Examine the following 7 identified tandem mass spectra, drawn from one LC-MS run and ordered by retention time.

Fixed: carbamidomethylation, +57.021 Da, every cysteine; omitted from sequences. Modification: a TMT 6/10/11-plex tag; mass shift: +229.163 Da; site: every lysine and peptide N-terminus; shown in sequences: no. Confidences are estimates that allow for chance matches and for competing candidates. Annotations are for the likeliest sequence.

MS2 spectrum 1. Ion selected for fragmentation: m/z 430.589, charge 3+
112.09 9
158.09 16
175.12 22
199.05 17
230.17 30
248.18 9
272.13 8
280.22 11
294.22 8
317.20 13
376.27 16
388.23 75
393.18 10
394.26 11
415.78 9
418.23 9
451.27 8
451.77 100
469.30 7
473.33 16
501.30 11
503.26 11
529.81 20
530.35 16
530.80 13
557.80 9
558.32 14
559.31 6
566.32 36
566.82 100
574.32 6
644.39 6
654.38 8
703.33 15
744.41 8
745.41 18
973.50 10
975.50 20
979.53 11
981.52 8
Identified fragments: 112.09 (immonium R-NH3) | 158.09 (y1-NH3) | 175.12 (y1) | 230.17 (cleaved tag) | 272.13 (y3-NH3) | 294.22 (b1 2+) | 388.23 (y4) | 394.26 (b3 2+) | 451.77 (b4 2+) | 501.30 (b5 2+) | 503.26 (y5) | 529.81 (b6 2+) | 558.32 (b7 2+) | 703.33 (y7)
Peptide call: KAEDVGGR
Assignment confidence: secure, 99%

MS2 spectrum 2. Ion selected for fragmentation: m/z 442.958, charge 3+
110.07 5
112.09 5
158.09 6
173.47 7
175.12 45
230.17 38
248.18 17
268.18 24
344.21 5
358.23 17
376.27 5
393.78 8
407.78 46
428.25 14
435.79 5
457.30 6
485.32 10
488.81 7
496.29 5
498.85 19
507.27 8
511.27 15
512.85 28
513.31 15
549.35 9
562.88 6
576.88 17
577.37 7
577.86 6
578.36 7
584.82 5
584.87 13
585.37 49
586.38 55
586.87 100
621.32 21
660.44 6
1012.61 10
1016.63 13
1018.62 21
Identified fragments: 112.09 (immonium R-NH3) | 158.09 (y1-NH3) | 175.12 (y1) | 230.17 (cleaved tag) | 358.23 (b1) | 407.78 (b3 2+) | 435.79 (y5 2+) | 457.30 (b2) | 485.32 (y6 2+) | 496.29 (y4-NH3) | 512.85 (b5 2+) | 513.31 (y4) | 576.88 (b6 2+)
Peptide call: QVKPIQR
Assignment confidence: secure, 99%

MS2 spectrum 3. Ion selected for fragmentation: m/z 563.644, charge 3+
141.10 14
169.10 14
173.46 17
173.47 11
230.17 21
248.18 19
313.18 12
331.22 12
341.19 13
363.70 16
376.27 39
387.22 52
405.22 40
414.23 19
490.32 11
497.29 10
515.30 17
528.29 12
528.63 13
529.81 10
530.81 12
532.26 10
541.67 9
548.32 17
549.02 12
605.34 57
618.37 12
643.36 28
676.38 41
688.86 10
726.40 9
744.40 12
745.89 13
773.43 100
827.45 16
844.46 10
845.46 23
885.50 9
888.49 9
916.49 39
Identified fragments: 141.10 (int. AP-CO) | 169.10 (int. AP) | 230.17 (cleaved tag) | 331.22 (b1) | 376.27 (y1) | 387.22 (y6 2+) | 414.23 (y7-NH3 2+) | 497.29 (b3-H2O) | 515.30 (b3) | 548.32 (y3) | 605.34 (y4) | 643.36 (b4) | 676.38 (y5) | 726.40 (b5-H2O) | 744.40 (b5) | 773.43 (y6) | 827.45 (b6-H2O) | 844.46 (y7) | 845.46 (b6) | 888.49 (a7) | 916.49 (b7)
Peptide call: TPSQTTAPAGGDK
Assignment confidence: secure, 99%

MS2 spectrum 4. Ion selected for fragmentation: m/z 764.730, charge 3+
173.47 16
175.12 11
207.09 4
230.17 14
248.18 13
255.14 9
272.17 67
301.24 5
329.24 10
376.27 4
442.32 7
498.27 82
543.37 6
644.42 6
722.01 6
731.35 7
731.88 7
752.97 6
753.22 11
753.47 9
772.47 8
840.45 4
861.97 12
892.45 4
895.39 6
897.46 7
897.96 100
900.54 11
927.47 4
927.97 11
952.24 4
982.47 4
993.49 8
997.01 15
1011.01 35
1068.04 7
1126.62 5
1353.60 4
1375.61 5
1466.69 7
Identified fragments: 175.12 (y1) | 230.17 (cleaved tag) | 255.14 (y2-NH3) | 272.17 (y2) | 301.24 (a1) | 329.24 (b1) | 442.32 (b2) | 498.27 (y4) | 543.37 (b3) | 644.42 (b4) | 772.47 (b5) | 840.45 (b12 2+) | 897.96 (b13 2+) | 900.54 (b6) | 982.47 (y16 2+) | 1011.01 (b15 2+) | 1126.62 (b8) | 1375.61 (y11-NH3)
Peptide call: VLTTQQPEYAYRDPEPR
Assignment confidence: secure, 99%

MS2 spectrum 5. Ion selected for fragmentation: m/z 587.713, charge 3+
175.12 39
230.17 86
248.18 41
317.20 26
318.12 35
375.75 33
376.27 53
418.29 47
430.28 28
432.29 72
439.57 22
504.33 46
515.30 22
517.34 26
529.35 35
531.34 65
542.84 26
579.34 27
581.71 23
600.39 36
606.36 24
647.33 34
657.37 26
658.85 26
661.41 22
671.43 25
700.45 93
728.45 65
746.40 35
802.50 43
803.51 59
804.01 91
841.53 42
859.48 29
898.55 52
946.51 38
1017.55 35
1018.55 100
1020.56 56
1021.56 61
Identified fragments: 230.17 (cleaved tag) | 375.75 (b2 2+) | 376.27 (y1) | 432.29 (b3 2+) | 504.33 (y2) | 531.34 (b5 2+) | 581.71 (prec-H2O 3+) | 700.45 (y4) | 898.55 (y6)
Peptide call: YKIPTPVQK
Assignment confidence: secure, 99%
Another precursor seems to contribute: SLVAAGLCR [z=2] - 175.12 (y1) | 430.28 (b2) | 529.35 (b3) | 600.39 (b4) | 647.33 (y6) | 671.43 (b5) | 728.45 (b6) | 746.40 (y7) | 841.53 (b7) | 859.48 (y8)

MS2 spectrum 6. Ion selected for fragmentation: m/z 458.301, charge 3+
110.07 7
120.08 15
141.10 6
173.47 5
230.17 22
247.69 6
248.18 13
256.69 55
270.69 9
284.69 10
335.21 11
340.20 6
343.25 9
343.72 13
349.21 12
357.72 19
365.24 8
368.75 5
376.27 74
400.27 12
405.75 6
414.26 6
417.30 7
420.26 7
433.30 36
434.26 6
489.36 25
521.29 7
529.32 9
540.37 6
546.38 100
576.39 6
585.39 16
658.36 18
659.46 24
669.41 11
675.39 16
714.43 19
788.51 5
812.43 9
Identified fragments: 230.17 (cleaved tag) | 343.25 (b1) | 376.27 (y1) | 489.36 (y2) | 546.38 (y3) | 659.46 (y4)
Peptide call: LSQRLGLK
Assignment confidence: probable, 90%

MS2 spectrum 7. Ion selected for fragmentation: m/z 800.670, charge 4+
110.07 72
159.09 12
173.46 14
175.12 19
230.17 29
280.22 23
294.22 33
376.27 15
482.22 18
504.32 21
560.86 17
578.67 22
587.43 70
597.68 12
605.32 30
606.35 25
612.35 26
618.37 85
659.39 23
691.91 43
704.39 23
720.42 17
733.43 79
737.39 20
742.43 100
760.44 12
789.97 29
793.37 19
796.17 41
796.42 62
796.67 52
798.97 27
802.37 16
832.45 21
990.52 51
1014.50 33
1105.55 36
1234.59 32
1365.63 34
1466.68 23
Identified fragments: 110.07 (immonium H) | 175.12 (y1) | 230.17 (cleaved tag) | 294.22 (b1 2+) | 504.32 (b5 2+) | 560.86 (b6 2+) | 578.67 (b11 3+) | 587.43 (b1) | 605.32 (y5) | 612.35 (b12 3+) | 618.37 (b7 2+) | 691.91 (b8 2+) | 704.39 (y6) | 733.43 (b9-H2O 2+) | 737.39 (b15 3+) | 742.43 (b9 2+) | 789.97 (b10-H2O 2+) | 793.37 (y14-H2O 2+) | 796.17 (prec-H2O 4+) | 796.42 (prec-NH3 4+) | 796.67 (prec-NH3 4+ iso1) | 798.97 (b10 2+) | 802.37 (y14 2+) | 832.45 (y7) | 990.52 (y9) | 1105.55 (y10) | 1234.59 (y11) | 1365.63 (y12) | 1466.68 (y13)
Peptide call: KPPPEIDFTIHTMEDGTQVSTLER
Assignment confidence: secure, 99%

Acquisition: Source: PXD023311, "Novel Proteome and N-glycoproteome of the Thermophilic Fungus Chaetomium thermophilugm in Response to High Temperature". The sample originates from Thermochaetoides thermophila. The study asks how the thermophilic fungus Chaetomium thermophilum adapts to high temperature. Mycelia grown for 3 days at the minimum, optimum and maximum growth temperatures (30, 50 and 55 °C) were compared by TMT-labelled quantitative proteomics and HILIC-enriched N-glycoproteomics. Recorded for this sample: strain: CGMCC 3.17990; material: mycelium; medium: CCM medium; time: 3 days growth; temperature: 30, 50 and 55 °C mixed in one TMT set; fraction: 14. Enzymatic digestion was performed using trypsin. The measurements used Q Exactive Plus as the mass spectrometer and HCD for fragmentation.